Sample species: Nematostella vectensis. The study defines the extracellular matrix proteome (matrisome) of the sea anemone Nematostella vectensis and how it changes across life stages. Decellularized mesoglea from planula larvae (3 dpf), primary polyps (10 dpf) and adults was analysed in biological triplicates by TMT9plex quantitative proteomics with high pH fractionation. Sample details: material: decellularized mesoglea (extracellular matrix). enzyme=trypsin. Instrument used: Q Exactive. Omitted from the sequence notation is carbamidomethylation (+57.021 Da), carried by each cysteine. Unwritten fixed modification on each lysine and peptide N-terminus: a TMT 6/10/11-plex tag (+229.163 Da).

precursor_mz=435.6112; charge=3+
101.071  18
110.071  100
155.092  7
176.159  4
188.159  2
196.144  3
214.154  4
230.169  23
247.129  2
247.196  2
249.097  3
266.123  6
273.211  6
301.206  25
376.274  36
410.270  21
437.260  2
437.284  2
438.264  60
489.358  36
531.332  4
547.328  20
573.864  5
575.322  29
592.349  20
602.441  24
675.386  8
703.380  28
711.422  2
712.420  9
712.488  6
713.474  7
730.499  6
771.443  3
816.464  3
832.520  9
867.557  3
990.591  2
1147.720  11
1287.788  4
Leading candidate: AHHQLLK, very strong, 99%
Chemical formula: C54[13C]8H103N15[15N]2O13
Matched intensity: 82%
Bonds covered: 6 of 6
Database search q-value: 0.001
Source protein: Sorting nexin (NEMVEDRAFT_v1g161158, A7RP73)
Measured neutral mass: 1303.812 Da
Residues the ladder does not order: none
Fragment ions: Imm-Q at 101.071; Imm-H at 110.071; cleaved tag at 230.169; HQ internal at 266.123; a1+ at 273.211; b1+ at 301.206; y1+ at 376.274; a2+ at 410.270; b2+ at 438.264; y2+ at 489.358; a3+ at 547.328; b3+ at 575.322; y3+ at 602.441; a4+ at 675.386; b4+ at 703.380; y4-H2O+ at 712.488; y4-NH3+ at 713.474; y4+ at 730.499; b5+ at 816.464; y5+ at 867.557